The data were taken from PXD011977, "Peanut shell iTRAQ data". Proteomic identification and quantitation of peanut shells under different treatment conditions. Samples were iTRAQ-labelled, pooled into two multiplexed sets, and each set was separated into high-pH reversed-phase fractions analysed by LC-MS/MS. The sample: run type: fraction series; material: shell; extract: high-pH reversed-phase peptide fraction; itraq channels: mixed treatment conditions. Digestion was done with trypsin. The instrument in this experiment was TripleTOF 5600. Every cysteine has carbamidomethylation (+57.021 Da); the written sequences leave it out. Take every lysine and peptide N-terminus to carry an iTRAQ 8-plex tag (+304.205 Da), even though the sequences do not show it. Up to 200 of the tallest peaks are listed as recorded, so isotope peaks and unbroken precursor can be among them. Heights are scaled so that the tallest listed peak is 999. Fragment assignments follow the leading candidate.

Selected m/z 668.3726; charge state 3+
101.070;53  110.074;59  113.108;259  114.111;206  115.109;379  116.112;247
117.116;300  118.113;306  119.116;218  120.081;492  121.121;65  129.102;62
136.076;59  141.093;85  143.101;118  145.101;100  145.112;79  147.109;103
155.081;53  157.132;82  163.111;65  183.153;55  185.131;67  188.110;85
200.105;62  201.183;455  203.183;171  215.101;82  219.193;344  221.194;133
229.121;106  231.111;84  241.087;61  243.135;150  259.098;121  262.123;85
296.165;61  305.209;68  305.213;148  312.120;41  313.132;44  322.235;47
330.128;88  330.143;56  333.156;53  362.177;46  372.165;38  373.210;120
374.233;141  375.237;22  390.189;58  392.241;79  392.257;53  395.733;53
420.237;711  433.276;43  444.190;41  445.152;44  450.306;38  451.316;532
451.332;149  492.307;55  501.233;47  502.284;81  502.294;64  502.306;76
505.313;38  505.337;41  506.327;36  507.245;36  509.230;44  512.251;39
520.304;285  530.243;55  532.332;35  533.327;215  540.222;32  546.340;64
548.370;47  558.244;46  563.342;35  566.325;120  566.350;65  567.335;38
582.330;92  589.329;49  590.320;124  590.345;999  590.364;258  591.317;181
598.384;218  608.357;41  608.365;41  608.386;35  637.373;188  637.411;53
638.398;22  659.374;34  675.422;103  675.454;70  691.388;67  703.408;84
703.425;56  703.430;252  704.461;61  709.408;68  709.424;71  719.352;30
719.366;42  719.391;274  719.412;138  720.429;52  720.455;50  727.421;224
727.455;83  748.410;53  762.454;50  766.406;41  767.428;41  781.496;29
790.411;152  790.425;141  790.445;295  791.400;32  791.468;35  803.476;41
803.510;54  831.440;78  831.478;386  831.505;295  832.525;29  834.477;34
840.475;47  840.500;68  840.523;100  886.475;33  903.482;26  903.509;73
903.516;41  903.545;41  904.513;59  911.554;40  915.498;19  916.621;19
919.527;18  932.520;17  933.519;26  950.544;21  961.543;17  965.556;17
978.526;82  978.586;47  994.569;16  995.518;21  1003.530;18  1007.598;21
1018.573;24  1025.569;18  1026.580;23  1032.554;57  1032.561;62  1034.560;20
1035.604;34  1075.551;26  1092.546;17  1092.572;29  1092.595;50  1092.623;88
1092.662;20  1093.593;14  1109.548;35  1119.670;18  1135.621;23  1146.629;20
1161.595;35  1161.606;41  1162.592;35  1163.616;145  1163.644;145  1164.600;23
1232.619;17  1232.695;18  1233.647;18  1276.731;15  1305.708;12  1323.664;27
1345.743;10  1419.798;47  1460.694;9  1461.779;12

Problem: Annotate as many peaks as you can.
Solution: y1 (451.316), y2 (598.384), y3 (727.421), y4 (840.523), y5 (911.554), y6 (1025.569), b1 (420.237), b2 (533.327), b3 (590.345), b4 (703.430), b5 (831.478), b7 (1092.595), b8 (1163.644), b9 (1276.731), y3-H2O (709.424), y6-H2O (1007.598), b6-NH3 (961.543), b7-NH3 (1075.551), a1 (392.241), a2 (505.337), int(FNA) (333.156), Imm-Q (101.070), tag ion (305.213), tag reporter (113.108), tag reporter (114.111), tag reporter (115.109), tag reporter (116.112), tag reporter (117.116), tag reporter (118.113), tag reporter (119.116), tag reporter (121.121), y6 iso1 (1026.580), b7 iso1 (1093.593)

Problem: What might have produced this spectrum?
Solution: DIGLQFNAIEFK
Conf.: 0.99
Another precursor seems to contribute: SQAQALEEALDVDDLEADK/4 at m/z 667.84, with b2 (520.304), b4 (719.391), b6 (903.516), b7 (1032.561), b8 (1161.606)